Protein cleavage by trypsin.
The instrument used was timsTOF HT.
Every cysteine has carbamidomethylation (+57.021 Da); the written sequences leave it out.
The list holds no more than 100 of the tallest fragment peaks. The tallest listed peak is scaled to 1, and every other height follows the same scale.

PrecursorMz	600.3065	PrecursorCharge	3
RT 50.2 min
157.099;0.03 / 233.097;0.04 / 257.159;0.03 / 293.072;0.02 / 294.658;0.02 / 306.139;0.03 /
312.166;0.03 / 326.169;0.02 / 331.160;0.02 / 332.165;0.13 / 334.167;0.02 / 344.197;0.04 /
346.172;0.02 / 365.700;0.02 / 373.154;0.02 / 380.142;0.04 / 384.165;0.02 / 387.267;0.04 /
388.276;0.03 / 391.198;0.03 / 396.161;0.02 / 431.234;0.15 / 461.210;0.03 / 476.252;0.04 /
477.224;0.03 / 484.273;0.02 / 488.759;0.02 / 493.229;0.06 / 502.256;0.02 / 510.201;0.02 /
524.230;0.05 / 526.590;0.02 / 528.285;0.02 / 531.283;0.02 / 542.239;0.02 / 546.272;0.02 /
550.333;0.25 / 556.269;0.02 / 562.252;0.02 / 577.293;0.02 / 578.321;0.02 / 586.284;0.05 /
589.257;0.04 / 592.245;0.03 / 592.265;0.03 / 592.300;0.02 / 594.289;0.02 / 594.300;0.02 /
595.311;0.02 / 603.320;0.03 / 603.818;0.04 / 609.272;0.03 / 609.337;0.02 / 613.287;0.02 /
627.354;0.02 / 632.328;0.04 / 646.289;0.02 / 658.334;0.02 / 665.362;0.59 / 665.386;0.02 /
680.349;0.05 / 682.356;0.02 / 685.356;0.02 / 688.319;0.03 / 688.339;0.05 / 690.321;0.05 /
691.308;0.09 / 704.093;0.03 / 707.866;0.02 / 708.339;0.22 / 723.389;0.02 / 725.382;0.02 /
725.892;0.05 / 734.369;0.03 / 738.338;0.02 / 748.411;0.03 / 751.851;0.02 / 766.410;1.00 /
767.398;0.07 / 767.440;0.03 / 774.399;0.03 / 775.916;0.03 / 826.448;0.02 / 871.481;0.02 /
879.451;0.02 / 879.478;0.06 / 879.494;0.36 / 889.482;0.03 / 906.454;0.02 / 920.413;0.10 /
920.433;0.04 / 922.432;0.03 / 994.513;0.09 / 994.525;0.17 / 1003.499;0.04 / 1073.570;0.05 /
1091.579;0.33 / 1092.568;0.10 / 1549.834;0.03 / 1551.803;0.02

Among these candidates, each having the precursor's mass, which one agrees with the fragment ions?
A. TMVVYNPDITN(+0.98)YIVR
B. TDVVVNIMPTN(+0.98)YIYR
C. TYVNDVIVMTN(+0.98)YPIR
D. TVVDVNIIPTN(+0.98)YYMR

A. Matched b and y ions: 15 for A, 1 for B, 1 for C and 1 for D.

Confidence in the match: firm
Fragment ions:
233.097	b2
257.159	y2-NH3
326.169	PDI internal
332.165	b3
387.267	y3
431.234	b4
476.252	VVYN internal
488.759	y8-H2O²⁺
493.229	ITN(+0.98)Y internal
550.333	y4
594.300	b5
603.320	y10²⁺
603.818	y10²⁺+i
665.362	y5
680.349	a6
690.321	b6-H2O
691.308	b6-NH3
708.339	b6
725.382	y12-H2O²⁺
734.369	y12²⁺
748.411	y6-H2O
766.410	y6
879.494	y7
920.413	b8
994.525	y8
1073.570	y9-H2O
1091.579	y9